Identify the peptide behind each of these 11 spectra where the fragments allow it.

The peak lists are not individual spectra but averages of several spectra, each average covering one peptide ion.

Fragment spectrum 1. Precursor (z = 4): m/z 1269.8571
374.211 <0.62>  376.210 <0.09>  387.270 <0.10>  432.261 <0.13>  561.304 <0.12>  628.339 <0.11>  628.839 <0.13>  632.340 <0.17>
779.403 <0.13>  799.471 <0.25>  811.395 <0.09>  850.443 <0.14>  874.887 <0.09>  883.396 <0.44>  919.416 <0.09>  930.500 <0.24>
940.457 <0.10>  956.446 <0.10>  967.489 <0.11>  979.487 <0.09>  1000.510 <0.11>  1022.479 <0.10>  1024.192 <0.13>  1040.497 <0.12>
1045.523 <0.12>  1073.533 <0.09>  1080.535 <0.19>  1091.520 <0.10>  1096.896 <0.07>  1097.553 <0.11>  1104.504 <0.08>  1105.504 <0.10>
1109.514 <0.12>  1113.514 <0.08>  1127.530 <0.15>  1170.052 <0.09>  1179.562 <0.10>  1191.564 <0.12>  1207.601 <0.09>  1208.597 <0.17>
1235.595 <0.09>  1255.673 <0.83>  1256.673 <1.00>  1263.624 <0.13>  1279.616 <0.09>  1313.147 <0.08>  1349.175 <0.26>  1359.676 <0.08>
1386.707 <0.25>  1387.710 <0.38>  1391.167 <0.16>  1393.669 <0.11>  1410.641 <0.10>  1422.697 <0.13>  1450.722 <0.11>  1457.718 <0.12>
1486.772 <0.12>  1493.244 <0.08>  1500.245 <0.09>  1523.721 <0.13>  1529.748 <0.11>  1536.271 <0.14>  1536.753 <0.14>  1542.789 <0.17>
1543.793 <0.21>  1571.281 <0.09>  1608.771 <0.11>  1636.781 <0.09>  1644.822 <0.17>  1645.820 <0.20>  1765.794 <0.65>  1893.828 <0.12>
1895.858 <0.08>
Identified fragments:
432.261	y3
561.304	y4
632.340	y5
779.403	y6
850.443	y7
979.487	y8
1080.535	y9
1208.597	y10
1279.616	y11
1393.669	y12
1765.794	y15
883.396	y15^2
1893.828	y17
811.395	b7
1040.497	b9
1127.530	b10
1410.641	b13
1523.721	b14
1636.781	b15
1235.595	b22^2
1349.175	b24^2
1191.564	y10-NH3
874.887	y15-NH3^2
1022.479	b9-H2O
1109.514	b10-H2O
1113.514	b20-H2O^2
1170.052	b21-H2O^2
Likeliest peptide: TTHQETLQTSPDAILNC(cam)MTTIIINPELFGAPDC(cam)NAQTEAFAEWVK (90%)
PTMs: carbamidomethylation on C17 and carbamidomethylation on C33; Calculated monoisotopic mass: 5075.3991 Da; Share of listed intensity explained: 34%; Taxon: Escherichia coli

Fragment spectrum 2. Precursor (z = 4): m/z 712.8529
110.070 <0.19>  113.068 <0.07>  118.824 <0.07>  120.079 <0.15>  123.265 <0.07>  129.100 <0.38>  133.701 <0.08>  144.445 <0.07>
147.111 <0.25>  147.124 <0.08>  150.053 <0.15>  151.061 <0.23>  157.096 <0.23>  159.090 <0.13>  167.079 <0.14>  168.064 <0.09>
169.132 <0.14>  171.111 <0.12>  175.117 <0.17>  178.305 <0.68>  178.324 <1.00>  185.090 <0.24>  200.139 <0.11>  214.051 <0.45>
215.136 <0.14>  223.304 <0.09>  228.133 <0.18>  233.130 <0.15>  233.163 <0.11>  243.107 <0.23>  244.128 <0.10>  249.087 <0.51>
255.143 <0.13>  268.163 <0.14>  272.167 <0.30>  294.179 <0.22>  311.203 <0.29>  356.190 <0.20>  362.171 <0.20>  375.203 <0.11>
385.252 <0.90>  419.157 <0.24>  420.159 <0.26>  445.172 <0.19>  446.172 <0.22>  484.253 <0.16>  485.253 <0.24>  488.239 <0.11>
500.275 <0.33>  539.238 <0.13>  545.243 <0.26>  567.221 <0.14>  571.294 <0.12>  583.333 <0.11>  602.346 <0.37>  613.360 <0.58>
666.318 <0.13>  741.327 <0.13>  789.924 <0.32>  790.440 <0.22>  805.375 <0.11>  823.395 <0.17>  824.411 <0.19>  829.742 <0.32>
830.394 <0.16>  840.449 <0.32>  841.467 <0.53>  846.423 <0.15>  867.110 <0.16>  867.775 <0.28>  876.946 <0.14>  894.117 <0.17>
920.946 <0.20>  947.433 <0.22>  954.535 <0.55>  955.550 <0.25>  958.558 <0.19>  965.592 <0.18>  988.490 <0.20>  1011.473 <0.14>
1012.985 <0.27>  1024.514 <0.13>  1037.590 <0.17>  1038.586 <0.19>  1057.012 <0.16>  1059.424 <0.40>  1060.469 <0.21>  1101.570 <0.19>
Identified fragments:
175.117	y1
272.167	y2
385.252	y3
500.275	y4
613.360	y5
841.467	y7
954.535	y8
1101.570	y9
823.395	y13^2
829.742	y20^3
249.087	b2
362.171	b3
255.143	y2-NH3
1037.590	y9-CH4SO
185.090	b2-CH4SO
1060.469	b17-NH3^2
110.070	imm(H)
120.079	imm(F)
159.090	imm(W)
955.550	y8 iso1
1038.586	y9-CH4SO iso1
Likeliest peptide: TM(ox)LFN(deam)IHTLDWDDKM(ox)LEVLDIPR (98%)
PTMs: oxidation on M2, deamidation on N5 and oxidation on M15; Calculated monoisotopic mass: 2847.3823 Da; Share of listed intensity explained: 32%; Taxon: Escherichia coli

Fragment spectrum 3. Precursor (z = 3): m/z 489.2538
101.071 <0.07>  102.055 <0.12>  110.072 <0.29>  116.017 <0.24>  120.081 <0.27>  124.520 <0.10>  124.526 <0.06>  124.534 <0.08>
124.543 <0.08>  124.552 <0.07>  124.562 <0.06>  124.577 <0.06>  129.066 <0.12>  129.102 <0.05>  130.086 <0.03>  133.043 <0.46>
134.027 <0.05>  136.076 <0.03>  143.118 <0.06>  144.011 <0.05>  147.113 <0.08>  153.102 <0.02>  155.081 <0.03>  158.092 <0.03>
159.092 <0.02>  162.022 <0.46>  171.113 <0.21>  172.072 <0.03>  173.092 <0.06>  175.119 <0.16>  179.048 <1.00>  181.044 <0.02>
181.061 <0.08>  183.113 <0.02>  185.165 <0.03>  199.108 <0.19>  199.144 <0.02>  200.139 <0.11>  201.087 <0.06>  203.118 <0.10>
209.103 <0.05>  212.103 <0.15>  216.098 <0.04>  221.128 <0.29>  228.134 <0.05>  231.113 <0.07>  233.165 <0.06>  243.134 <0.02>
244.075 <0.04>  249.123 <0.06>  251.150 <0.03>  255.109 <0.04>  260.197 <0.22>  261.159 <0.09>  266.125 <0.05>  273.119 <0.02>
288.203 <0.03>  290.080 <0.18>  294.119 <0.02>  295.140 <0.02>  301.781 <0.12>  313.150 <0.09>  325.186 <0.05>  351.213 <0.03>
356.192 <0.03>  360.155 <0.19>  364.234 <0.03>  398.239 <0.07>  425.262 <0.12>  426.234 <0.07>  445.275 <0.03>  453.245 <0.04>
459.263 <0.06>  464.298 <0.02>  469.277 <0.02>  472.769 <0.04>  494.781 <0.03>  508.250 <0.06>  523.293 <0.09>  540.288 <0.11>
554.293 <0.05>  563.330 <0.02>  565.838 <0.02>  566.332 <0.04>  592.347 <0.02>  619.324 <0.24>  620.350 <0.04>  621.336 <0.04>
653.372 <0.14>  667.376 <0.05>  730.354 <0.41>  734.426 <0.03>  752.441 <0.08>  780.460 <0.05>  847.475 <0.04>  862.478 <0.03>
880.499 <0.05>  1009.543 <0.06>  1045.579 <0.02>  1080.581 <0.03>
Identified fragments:
179.048	y1
199.108	b2
313.150	b3
426.234	b4
554.293	b5
667.376	b6
780.460	b7
459.263	b8^2
494.781	b9^2
1045.579	b10
523.293	b10^2
290.080	y2-H2O
295.140	b3-H2O
171.113	a2
398.239	a4
266.125	int. HAG
325.186	int. PNI
356.192	int. NIQ
364.234	int. IIH
453.245	int. PNIQ
469.277	int. NIQI
566.332	int. PNIQI
101.071	imm(Q)
102.055	imm(E)
110.072	imm(H)
133.043	imm(C(cam))
Likeliest peptide: TPNIQIIHAGLEC(cam) (99%)
PTMs: carbamidomethylation on C13; Calculated monoisotopic mass: 1464.7395 Da; Share of listed intensity explained: 36%; Taxon: Escherichia coli

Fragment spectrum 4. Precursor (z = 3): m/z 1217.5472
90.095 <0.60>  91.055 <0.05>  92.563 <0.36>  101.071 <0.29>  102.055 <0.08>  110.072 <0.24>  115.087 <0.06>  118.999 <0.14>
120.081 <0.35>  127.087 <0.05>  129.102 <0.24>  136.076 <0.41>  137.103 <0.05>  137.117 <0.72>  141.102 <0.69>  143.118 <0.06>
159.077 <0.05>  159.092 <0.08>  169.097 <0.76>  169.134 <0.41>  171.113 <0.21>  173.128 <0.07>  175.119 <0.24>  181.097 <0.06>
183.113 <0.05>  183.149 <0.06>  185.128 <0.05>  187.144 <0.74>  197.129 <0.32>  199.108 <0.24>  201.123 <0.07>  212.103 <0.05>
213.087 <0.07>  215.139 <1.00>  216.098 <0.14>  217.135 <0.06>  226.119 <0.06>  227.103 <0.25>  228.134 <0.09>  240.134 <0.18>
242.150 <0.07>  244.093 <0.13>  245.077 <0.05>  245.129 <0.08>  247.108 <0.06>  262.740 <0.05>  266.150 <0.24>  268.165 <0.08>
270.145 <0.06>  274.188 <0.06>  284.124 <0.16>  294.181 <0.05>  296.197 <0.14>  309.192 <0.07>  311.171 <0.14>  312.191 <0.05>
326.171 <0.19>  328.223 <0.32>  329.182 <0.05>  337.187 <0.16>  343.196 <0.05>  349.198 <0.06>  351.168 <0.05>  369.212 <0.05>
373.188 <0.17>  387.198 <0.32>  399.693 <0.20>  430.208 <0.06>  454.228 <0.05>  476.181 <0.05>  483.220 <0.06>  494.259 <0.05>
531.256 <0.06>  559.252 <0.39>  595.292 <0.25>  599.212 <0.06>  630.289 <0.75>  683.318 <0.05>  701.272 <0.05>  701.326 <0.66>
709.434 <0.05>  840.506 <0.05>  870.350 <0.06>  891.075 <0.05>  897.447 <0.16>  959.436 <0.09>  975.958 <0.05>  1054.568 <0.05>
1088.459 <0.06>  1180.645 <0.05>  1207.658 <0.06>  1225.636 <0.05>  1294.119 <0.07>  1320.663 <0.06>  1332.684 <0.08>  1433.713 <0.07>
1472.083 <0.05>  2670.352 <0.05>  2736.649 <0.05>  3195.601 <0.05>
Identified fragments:
175.119	y1
387.198	y3
595.292	y5
870.350	y7
1088.459	y9
215.139	b2
328.223	b3
197.129	b2-H2O
187.144	a2
294.181	int. PTL-H2O
312.191	int. PTL
326.171	int. PVE
343.196	int. TLQ
476.181	int. C(cam)SLD
101.071	imm(Q)
102.055	imm(E)
110.072	imm(H)
120.081	imm(F)
Likeliest peptide: TILMPTLQAEC(cam)SLDLGCPVEEFN(deam)AFC(cam)DAHPDR (60%)

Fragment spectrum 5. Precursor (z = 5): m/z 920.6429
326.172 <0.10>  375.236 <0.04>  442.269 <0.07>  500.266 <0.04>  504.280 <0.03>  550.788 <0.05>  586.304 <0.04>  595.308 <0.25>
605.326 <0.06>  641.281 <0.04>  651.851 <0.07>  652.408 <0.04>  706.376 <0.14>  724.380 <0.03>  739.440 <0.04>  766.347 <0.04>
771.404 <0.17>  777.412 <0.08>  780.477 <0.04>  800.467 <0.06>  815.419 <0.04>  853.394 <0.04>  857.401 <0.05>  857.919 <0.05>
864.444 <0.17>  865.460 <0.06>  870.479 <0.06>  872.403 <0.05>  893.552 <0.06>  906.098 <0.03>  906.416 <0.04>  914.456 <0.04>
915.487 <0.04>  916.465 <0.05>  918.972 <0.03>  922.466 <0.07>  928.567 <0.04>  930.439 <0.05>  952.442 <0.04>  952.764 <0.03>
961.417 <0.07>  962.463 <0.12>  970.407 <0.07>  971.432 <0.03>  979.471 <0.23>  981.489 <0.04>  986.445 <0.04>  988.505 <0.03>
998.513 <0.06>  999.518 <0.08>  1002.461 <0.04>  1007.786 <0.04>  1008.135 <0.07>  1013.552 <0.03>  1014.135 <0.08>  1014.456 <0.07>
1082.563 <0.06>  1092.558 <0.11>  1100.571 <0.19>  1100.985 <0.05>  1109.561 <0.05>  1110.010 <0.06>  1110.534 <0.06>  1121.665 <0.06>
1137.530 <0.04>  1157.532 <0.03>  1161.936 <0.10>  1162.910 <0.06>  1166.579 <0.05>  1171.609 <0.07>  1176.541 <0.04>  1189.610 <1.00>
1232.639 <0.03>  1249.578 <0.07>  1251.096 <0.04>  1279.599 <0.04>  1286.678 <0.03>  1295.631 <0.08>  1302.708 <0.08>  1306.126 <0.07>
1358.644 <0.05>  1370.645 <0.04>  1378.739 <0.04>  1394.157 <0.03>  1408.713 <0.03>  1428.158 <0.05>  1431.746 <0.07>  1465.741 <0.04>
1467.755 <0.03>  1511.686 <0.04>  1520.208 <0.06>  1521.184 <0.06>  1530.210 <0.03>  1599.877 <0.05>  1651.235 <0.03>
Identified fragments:
771.404	y7
999.518	y9
500.266	y9^2
930.439	y16^2
1110.010	y19^2
1279.599	y22^2
853.394	y22^3
872.403	y23^3
1358.644	y24^2
906.098	y24^3
1394.157	y25^2
815.419	b7
962.463	b8
1109.561	b9
1166.579	b10
1295.631	b11
1408.713	b12
1465.741	b13
857.401	b15^2
1370.645	b25^2
1014.135	b27^3
1651.235	b29^2
326.172	y3-NH3
979.471	y17-NH3^2
1100.985	y19-H2O^2
1157.532	y20-H2O^2
1092.558	b9-NH3
724.380	b13-H2O^2
1511.686	b27-H2O^2
1014.456	b27^3 iso1
Likeliest peptide: TIDRIESFFGELGFTVATGPEIEDDYHNFDALN(deam)IPGHHPAR (60%) / TIDRIESFFGELGFTVATGPEIEDDYHN(deam)FDALNIPGHHPAR (30%)
Taxon: Escherichia coli

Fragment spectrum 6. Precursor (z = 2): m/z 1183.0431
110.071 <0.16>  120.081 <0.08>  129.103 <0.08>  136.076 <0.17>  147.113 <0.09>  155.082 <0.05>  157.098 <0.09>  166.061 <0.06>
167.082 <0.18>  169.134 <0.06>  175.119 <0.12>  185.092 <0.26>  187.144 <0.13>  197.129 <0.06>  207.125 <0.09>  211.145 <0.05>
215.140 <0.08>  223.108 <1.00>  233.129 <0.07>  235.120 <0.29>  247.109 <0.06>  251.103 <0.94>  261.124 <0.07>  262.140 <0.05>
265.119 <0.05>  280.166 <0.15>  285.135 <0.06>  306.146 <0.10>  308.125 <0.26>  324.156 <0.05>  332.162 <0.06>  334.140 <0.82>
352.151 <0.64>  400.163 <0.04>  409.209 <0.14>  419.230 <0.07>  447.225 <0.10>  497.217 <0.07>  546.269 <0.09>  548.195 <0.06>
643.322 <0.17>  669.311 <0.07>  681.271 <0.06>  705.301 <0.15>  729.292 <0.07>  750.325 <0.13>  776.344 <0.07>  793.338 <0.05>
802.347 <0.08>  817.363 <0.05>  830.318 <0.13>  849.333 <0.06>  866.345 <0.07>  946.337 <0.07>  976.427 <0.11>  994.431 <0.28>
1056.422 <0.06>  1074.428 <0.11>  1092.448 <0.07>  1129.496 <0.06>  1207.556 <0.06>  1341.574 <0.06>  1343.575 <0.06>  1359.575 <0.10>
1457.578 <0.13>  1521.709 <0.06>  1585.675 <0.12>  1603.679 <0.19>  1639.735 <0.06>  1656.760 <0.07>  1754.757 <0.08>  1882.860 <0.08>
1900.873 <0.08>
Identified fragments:
147.113	y1
262.140	y2
409.209	y3
546.269	y4
643.322	y5
994.431	y8
1343.575	y11
1603.679	y13
802.347	y13^2
1900.873	y16
251.103	b2
352.151	b3
129.103	y1-H2O
976.427	y8-H2O
1092.448	y9-NH3
1585.675	y13-H2O
793.338	y13-H2O^2
1882.860	y16-H2O
334.140	b3-H2O
447.225	b4-H2O
223.108	a2
324.156	a3
157.098	int. PS-CO
167.082	int. PS-H2O
185.092	int. PS
187.144	int. TL-CO
197.129	int. TL-H2O
207.125	int. PH-CO
211.145	int. LP
215.140	int. TL
233.129	int. PY-CO
235.120	int. PH
247.109	int. YT-H2O
261.124	int. PY
265.119	int. YT
285.135	int. HF
332.162	int. PYA
400.163	int. HFD
497.217	int. PHFD
110.071	imm(H)
120.081	imm(F)
136.076	imm(Y)
Likeliest peptide: SYTLPSLPYAYDALEPHFDK with a potassium ion in place of a proton (+37.956 Da); the site is not settled (99%)
Taxon: Escherichia coli

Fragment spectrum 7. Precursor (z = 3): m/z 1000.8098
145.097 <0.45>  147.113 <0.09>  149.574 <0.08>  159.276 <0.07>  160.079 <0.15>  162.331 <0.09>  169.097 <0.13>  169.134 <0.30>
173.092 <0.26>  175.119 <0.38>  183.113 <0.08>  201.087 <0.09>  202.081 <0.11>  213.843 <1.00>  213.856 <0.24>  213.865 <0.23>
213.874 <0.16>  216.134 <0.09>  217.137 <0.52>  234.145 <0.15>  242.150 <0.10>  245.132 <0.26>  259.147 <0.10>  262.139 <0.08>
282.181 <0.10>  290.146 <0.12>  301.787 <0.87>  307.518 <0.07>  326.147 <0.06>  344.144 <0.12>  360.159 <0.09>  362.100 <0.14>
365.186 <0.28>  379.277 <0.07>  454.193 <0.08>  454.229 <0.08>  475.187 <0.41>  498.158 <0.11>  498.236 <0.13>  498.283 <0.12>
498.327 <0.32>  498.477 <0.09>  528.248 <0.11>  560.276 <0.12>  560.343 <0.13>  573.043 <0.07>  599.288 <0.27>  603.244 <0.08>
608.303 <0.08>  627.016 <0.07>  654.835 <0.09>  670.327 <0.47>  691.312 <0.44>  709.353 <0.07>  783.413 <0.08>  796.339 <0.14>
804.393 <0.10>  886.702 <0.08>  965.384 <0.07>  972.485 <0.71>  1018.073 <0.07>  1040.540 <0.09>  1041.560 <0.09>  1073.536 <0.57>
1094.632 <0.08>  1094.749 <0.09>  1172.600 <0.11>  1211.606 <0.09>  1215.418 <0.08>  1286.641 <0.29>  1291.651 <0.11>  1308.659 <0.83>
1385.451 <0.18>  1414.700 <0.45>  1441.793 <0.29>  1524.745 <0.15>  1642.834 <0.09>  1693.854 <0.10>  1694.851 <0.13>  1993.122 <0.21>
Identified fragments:
175.119	y1
290.146	y2
498.236	y4
599.288	y5
670.327	y6
783.413	y7
1040.540	y10
1211.606	y12
1308.659	y13
654.835	y13^2
1693.854	y17
173.092	b2
1291.651	y13-NH3
145.097	a2
242.150	int. ALG
326.147	int. PGNG
1041.560	y10 iso1
1694.851	y17 iso1
Likeliest peptide: TAN(deam)SMNC(cam)LTEALGLSQPGNGSLLATHADR (45%) / TANSMN(deam)C(cam)LTEALGLSQPGNGSLLATHADR (45%)
Taxon: Escherichia coli

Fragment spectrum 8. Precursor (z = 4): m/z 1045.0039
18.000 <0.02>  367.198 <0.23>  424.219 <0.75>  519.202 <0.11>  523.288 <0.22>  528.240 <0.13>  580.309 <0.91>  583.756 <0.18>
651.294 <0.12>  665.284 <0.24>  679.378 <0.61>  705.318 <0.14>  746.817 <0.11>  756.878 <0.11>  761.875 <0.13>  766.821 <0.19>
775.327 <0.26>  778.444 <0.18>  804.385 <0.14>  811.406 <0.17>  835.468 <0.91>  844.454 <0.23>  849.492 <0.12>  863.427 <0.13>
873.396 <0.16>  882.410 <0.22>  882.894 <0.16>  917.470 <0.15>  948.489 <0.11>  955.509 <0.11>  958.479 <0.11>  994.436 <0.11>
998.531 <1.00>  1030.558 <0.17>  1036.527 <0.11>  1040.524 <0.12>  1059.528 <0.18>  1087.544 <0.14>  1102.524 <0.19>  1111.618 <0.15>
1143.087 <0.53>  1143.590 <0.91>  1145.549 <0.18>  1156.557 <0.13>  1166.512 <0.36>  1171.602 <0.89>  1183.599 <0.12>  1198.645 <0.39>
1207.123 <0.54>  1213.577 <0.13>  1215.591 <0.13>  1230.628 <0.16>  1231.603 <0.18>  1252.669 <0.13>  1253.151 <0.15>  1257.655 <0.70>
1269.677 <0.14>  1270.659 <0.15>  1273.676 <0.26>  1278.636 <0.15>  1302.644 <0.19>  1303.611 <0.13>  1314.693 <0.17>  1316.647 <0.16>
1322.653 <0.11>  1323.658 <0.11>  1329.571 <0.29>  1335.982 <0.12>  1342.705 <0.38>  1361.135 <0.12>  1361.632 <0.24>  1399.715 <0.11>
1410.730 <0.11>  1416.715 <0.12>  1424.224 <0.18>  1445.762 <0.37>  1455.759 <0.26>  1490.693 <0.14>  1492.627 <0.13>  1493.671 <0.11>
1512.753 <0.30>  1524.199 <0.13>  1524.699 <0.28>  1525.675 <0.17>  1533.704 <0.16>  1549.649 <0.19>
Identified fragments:
367.198	y3
424.219	y4
523.288	y5
580.309	y6
679.378	y7
778.444	y8
835.468	y9
998.531	y10
1111.618	y11
1198.645	y12
1269.677	y13
1455.759	y14
1059.528	y19^2
1143.590	y21^2
1314.693	y25^2
519.202	b6
1166.512	b11
583.756	b11^2
1329.571	b12
665.284	b12^2
1492.627	b13
746.817	b13^2
1549.649	b14
775.327	b14^2
882.410	b16^2
1361.632	b25^2
1533.704	b28^2
1252.669	y13-NH3
766.821	b14-NH3^2
873.396	b16-H2O^2
1524.699	b28-H2O^2
1040.524	prec-H2O^4
Likeliest peptide: TASSGDYNKNQYYGITAGPAYRIN(deam)DWASIYGVVGVGYGK (95%)
PTMs: deamidation on N24; Calculated monoisotopic mass: 4175.9865 Da; Share of listed intensity explained: 50%; Taxon: Escherichia coli

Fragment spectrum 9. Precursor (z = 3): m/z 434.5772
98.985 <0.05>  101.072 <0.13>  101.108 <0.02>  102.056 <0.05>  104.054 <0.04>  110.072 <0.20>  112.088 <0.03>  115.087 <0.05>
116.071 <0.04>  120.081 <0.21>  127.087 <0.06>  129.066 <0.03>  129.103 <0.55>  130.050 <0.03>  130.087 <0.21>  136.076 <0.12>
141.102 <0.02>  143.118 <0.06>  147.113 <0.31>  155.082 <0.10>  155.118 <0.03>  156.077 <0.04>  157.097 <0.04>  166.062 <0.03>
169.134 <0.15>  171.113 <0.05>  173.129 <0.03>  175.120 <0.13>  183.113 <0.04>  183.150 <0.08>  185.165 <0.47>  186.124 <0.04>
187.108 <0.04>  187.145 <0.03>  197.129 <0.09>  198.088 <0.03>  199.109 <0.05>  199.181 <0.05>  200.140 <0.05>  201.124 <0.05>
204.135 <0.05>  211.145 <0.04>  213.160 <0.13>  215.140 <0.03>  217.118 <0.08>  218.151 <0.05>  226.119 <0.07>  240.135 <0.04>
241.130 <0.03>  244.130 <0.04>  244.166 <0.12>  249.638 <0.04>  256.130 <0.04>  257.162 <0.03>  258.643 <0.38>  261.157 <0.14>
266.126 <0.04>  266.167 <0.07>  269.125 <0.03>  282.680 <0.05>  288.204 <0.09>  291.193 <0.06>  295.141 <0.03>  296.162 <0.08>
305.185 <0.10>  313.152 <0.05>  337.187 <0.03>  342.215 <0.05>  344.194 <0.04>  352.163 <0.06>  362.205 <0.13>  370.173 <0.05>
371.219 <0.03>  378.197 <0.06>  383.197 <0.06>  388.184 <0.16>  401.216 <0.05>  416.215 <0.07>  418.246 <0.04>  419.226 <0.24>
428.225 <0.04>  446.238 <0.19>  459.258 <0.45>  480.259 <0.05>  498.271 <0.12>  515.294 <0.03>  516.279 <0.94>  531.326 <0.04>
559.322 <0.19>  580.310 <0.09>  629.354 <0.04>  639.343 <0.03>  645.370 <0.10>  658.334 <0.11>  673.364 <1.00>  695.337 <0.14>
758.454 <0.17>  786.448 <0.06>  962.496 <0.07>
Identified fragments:
147.113	y1
204.135	y2
261.157	y3
362.205	y4
419.226	y5
516.279	y6
258.643	y6^2
446.238	b4
559.322	b5
673.364	b6
337.187	b6^2
786.448	b7
129.103	y1-H2O
130.087	y1-NH3
186.124	y2-H2O
187.108	y2-NH3
244.130	y3-NH3
344.194	y4-H2O
401.216	y5-H2O
498.271	y6-H2O
249.638	y6-H2O^2
241.130	b2-NH3
428.225	b4-H2O
418.246	a4
531.326	a5
645.370	a6
758.454	a7
127.087	int. PG-CO
155.082	int. PG
183.150	int. IP-CO
187.145	int. TL-CO
197.129	int. TL-H2O
211.145	int. IP
215.140	int. TL
256.130	int. PGT
313.152	int. PGTG
370.173	int. PGTGG
416.215	int. STLN
101.108	imm(K)
112.088	imm(R-NH3)
Likeliest peptide: TRSTLNIPGTGGK (99%)
PTMs: none; Calculated monoisotopic mass: 1300.7099 Da; Share of listed intensity explained: 55%; Taxon: Escherichia coli

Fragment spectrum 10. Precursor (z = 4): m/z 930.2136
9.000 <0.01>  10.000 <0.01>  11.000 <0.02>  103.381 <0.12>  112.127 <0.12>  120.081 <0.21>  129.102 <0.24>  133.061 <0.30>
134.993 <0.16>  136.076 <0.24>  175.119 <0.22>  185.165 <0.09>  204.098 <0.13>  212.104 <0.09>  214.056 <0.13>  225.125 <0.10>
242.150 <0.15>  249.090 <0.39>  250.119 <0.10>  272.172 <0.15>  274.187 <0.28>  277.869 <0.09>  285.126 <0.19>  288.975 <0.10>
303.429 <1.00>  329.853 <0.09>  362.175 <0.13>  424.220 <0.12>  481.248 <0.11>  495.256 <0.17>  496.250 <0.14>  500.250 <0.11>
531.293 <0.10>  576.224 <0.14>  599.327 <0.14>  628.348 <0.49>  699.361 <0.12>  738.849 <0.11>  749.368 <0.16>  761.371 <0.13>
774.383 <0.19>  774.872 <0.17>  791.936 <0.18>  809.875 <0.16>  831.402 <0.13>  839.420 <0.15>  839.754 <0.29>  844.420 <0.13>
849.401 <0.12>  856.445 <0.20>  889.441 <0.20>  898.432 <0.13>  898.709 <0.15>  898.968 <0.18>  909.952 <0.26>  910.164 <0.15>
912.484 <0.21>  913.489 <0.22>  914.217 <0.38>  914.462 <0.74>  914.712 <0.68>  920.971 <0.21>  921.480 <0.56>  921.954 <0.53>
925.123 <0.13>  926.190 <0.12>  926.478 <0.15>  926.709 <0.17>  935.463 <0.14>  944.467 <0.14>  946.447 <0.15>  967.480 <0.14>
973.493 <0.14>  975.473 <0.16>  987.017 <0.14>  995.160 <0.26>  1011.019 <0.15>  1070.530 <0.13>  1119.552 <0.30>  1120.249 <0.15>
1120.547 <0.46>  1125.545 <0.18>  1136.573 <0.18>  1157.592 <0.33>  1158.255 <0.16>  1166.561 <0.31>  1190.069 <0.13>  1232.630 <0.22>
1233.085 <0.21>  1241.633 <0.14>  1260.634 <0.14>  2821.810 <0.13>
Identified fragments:
175.119	y1
274.187	y2
889.441	y7
628.348	y10^2
791.936	y13^2
856.445	y14^2
839.420	y20^3
1070.530	y26^3
1119.552	y27^3
249.090	b2
362.175	b3
809.875	b13^2
914.217	prec-CH4SO^4
120.081	imm(F)
839.754	y20^3 iso1
914.462	prec-CH4SO^4 iso1
914.712	prec-CH4SO^4 iso2
Likeliest peptide: TM(ox)LFNIHTLDWDDKM(ox)LEVLDIPREM(ox)LPEVR (80%) / TM(ox)LFNIHTLDW(ox)DDKMLEVLDIPREM(ox)LPEVR (5%)
Taxon: Escherichia coli

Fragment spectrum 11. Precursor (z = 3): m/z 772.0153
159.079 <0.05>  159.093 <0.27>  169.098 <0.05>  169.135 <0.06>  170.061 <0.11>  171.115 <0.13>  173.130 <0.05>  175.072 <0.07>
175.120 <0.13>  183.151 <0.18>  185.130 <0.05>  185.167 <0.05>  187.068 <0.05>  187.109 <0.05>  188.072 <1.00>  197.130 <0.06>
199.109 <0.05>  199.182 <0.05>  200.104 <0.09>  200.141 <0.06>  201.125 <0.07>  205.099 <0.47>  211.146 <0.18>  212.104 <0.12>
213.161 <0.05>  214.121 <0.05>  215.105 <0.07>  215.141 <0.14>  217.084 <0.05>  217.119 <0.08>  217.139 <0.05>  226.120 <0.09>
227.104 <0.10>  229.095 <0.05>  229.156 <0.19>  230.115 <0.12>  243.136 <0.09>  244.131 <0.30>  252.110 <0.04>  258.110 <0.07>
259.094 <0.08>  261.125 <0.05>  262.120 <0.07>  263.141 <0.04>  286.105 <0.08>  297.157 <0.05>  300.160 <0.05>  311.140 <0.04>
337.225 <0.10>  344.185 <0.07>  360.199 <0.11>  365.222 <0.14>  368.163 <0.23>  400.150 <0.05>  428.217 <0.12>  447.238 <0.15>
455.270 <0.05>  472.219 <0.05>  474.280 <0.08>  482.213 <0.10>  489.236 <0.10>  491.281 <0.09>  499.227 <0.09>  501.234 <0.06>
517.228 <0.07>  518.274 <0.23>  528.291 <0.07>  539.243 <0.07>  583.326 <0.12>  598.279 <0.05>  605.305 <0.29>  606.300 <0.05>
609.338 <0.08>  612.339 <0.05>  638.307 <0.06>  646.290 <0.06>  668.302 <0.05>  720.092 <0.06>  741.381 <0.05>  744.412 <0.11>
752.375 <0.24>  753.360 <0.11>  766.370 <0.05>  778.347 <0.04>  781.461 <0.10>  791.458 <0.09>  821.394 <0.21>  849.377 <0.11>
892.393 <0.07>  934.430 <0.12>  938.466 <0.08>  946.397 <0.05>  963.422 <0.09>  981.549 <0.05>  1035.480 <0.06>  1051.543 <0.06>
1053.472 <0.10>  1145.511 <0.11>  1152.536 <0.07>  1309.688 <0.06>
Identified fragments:
205.099	y1
368.163	y2
1053.472	y7
1152.536	y8
175.072	b2
517.228	b6
778.347	b8
892.393	b9
963.422	b10
598.279	y4-H2O
849.377	y6-H2O
286.105	b3-H2O
400.150	b5-H2O
499.227	b6-H2O
646.290	b7-H2O
946.397	b10-NH3
1145.511	b12-NH3
489.236	a6
214.121	int. GGV
539.243	int. WNHT
159.093	imm(W)
Likeliest peptide: SSEGGVFNNAAQVWNHTFYW (99%)
PTMs: none; Calculated monoisotopic mass: 2313.0239 Da; Share of listed intensity explained: 22%; Taxon: Escherichia coli

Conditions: The material is from Escherichia coli. These are HCD spectra.